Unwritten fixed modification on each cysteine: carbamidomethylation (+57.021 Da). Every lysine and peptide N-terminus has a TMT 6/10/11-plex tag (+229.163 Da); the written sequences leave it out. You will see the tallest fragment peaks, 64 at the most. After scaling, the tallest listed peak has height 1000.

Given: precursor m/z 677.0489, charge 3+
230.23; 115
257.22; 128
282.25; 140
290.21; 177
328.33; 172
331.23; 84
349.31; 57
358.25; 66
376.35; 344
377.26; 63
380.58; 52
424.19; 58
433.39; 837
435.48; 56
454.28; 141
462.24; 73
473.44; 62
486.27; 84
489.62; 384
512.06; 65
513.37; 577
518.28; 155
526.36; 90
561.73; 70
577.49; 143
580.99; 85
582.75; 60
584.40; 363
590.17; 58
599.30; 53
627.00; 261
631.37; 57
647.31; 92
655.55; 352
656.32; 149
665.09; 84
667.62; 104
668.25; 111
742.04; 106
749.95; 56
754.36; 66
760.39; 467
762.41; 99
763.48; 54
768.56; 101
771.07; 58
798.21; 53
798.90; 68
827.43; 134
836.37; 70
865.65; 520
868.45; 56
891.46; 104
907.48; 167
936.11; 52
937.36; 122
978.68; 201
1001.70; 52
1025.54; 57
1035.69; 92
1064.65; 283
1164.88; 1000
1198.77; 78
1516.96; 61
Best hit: QMTGIFAGEPLAAHK
Confidence in the match: almost certain
Close rivals: n/a
Modifications: only the fixed ones; Formula: C86[13C]8H151N21[15N]2O24S; Precursor mass error: +0.8 ppm; Explained intensity: 61%; Organism: Paratrimastix pyriformis; Order taken from the database: Q1-M2, T3-G4
Peaks accounted for:
ion	m/z
y2++	257.22
y4++	328.33
y1+	376.35
y1+ M+1	377.26
y10+++	424.19
y6++	433.39
y2+	513.37
b8++	518.28
y8++	526.36
b9++	582.75
y3+	584.40
b10++	631.37
b4+	647.31
y4+	655.55
b13-H2O++	749.95
b5+	760.39
y5+	768.56
y13++	771.07
b14++	827.43
y6+	865.65
b6+	907.48
b7+	978.68
b8+	1035.69
b9+	1164.88
b13+	1516.96

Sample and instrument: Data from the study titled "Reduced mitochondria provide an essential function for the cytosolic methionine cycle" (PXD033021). Biological source: Paratrimastix pyriformis. Sample details: material: cells; tmt channels: differential centrifugation subcellular fractions (LOPIT). The protease used was trypsin. Instrument used: Orbitrap Fusion. Fragmentation used: CID. The fragment scans are low resolution (about ±0.5 m/z).